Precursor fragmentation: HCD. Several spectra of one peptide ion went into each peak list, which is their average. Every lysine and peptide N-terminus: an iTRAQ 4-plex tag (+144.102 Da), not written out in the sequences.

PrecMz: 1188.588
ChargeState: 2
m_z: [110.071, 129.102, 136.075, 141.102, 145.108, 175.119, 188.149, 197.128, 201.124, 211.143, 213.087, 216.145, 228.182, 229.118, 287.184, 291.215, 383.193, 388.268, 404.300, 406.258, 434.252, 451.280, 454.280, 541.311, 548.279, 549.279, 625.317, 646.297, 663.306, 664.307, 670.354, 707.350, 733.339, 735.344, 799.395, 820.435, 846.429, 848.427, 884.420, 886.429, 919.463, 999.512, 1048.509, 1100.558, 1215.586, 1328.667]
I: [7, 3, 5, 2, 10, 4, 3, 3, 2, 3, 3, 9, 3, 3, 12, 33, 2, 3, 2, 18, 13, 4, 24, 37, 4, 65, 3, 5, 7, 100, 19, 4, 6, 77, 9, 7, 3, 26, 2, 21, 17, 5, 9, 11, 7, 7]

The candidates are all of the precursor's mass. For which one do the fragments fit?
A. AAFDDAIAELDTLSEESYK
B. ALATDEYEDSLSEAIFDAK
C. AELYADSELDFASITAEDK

Answer: A
Ion types: b and y; matched: 19 for A, 3 for B and 5 for C.

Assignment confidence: near certain, 99%
Fragment matches:
b5 664.31
b6 735.34
b4 549.28
y3 541.31
y1 291.22
b7 848.43
y2 454.28
y6 886.43
y4 670.35
a3 406.26
b8 919.46
b3 434.25
b2 287.18
y8 1100.56
intact tag 145.11
b1 216.15
b9 1048.51
y5 799.40
a7 820.44
y10 1328.67
y9 1215.59
imm. Y 136.08
y7 999.51
b5-H2O 646.30
a6 707.35
a1 188.15
internal-LD 229.12
internal-LS 201.12